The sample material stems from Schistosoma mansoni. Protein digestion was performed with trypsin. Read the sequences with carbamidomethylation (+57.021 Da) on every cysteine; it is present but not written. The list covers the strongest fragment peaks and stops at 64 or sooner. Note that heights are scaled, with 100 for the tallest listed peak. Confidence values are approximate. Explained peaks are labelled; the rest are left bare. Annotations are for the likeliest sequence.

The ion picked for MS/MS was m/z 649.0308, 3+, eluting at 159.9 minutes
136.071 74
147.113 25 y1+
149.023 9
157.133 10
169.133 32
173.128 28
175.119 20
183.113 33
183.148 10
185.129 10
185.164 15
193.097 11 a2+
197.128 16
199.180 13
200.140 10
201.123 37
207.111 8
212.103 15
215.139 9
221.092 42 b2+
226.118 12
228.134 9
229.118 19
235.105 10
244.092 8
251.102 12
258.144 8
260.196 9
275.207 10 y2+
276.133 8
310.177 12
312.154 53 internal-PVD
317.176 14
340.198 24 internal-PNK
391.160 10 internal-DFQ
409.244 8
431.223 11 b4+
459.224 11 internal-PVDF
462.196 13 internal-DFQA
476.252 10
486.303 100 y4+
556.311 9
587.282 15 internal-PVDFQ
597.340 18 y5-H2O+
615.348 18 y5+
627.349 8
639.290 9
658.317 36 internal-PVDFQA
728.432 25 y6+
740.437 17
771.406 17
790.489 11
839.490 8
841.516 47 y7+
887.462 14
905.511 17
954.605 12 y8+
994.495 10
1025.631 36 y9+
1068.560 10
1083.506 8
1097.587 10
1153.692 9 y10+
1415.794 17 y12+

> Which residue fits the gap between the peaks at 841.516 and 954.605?
The spacing comes out at 113.089. That corresponds to leucine or isoleucine (L/I), residue mass 113.084.

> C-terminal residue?
K, that is, lysine.

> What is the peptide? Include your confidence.
YGLPVDFQAILLEPNKK 0.99

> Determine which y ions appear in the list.
y1, y2, y4, y5, y6, y7, y8, y9, y10 and y12.